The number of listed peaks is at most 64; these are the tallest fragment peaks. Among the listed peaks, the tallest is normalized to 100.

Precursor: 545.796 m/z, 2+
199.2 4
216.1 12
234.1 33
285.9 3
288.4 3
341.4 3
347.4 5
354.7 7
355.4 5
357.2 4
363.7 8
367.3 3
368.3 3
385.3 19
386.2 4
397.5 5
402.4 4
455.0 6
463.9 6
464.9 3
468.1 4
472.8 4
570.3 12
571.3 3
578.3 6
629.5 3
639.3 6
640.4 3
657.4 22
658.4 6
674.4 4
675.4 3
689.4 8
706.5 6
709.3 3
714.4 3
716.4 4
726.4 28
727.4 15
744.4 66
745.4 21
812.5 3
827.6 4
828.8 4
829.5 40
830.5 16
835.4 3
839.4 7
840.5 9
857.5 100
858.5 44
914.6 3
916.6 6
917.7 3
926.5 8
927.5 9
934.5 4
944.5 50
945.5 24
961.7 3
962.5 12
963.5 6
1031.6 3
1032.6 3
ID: RVEQGSSISK 99%
Theoretical neutral mass: 1089.5778 Da
Intensity explained: 79%
Backbone bonds with an ion: 9 of 9
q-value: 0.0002
Explained peaks: 857.5 is b(8) | 744.4 is b(7) | 944.5 is b(9) | 858.5 is b(8) iso1 | 829.5 is a(8) | 234.1 is y(2) | 726.4 is b(7)-H2O | 945.5 is b(9) iso1 | 657.4 is b(6) | 745.4 is b(7) iso1 | 385.3 is b(3) | 570.3 is b(5) | 216.1 is y(2)-H2O | 927.5 is b(9)-NH3 | 840.5 is b(8)-NH3 | 363.7 is b(7)-H2O^2 | 926.5 is b(9)-H2O | 689.4 is y(7)-NH3 | 839.4 is b(8)-H2O | 658.4 is b(6) iso1 | 578.3 is y(6) | 639.3 is b(6)-H2O | 706.5 is y(7) | 347.4 is y(3) | 934.5 is y(9) | 386.2 is b(3) iso1 | 716.4 is a(7) | 357.2 is a(3) | 835.4 is y(8) | 571.3 is b(5) iso1 | 367.3 is b(3)-H2O

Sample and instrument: Conditions of this sample: organism: Bdellovibrio bacteriovorus; material: cells; extract: sucrose gradient top fraction (soluble cytosolic proteins); method: LTQ Orbitrap Velos, CID, 120 min stepped gradient. The enzyme used for digestion was trypsin. The fragments were produced by CID. Fragment m/z values are accurate only to about 0.5.